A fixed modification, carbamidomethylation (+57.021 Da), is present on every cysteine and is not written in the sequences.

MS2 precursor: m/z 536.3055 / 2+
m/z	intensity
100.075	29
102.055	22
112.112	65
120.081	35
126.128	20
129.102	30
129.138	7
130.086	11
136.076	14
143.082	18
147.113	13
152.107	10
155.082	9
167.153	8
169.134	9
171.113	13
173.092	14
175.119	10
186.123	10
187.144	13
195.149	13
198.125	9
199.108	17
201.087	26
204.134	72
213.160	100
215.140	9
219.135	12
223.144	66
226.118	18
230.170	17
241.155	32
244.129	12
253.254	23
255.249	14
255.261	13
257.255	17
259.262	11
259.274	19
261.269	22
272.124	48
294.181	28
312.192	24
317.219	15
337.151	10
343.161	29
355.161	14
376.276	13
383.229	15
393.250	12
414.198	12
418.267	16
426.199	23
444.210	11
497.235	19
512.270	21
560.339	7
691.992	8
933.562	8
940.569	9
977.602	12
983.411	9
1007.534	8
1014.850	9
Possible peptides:
- [Delta:H(2)C(2)]-ITAAEAATIGK 90%
PTMs: an acetaldehyde adduct on the N-terminus; Error: -0.7 ppm; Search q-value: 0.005; From protein: Profilin (MGAL_10B041021, A0A8B6FT25); Protein's organism: Mytilus galloprovincialis
Peaks accounted for:
| m/z | ion |
|---|---|
| 102.055 | E immonium |
| 112.112 | a1 |
| 129.102 | y1-H2O |
| 130.086 | y1-NH3 |
| 147.113 | y1 |
| 186.123 | y2-H2O |
| 204.134 | y2 |
| 213.160 | a2 |
| 223.144 | b2-H2O |
| 226.118 | int(TAA-H2O) |
| 241.155 | b2 |
| 244.129 | int(TAA) |
| 272.124 | int(AAE) |
| 294.181 | b3-H2O |
| 312.192 | b3 |
| 317.219 | y3 |
| 343.161 | int(AAEA) |
| 383.229 | b4 |
| 418.267 | y4 |
| 512.270 | b5 |
| 560.339 | y6 |

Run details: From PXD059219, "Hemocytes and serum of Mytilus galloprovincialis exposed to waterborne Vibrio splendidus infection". Sampled organism(s): Mytilus galloprovincialis. Sample details: run type: fraction series; material: hemocytes; tmt mix: 5 control and 5 Vibrio splendidus infected pools; fraction: high pH fraction 1. The proteins were cleaved with trypsin. Instrument used: LTQ Orbitrap Elite.